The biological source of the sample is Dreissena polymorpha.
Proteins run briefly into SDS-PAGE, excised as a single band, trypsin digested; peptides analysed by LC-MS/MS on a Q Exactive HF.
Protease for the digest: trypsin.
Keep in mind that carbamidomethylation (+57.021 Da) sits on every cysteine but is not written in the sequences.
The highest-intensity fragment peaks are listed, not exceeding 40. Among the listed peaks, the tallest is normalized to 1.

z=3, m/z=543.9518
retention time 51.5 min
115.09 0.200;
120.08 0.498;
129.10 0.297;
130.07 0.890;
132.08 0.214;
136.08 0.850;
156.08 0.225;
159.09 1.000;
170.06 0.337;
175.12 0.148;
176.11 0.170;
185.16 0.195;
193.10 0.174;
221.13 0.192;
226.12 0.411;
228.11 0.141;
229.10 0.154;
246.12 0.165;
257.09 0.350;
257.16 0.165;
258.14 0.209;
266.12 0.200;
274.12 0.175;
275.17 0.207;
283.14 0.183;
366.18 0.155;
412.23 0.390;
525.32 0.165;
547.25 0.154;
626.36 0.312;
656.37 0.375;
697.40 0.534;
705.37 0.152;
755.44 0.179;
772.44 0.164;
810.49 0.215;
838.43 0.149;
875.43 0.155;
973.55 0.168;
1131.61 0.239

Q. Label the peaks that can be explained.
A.
y2: 275.17
y3: 412.23
y4: 525.32
y5: 626.36
y6: 697.40
y7: 810.49
y8: 973.55
y10: 1131.61
b2: 274.12
y1-18: 129.10
y2-18: 257.16
y2-17: 258.14
a2: 246.12
internal-PQ: 226.12
internal-HQ: 266.12
internal-PQG: 283.14
internal-PQGTY: 547.25
imm Y: 136.08
imm W: 159.09

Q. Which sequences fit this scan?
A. WSPQGTYLATLHQK (confidence 99%)

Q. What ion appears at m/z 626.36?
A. The annotation at m/z 626.36 is y5, which stands for the last 5 residues (TLHQK), charge 1+.

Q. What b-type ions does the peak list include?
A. b2.

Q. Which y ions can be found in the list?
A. y2, y3, y4, y5, y6, y7, y8 and y10.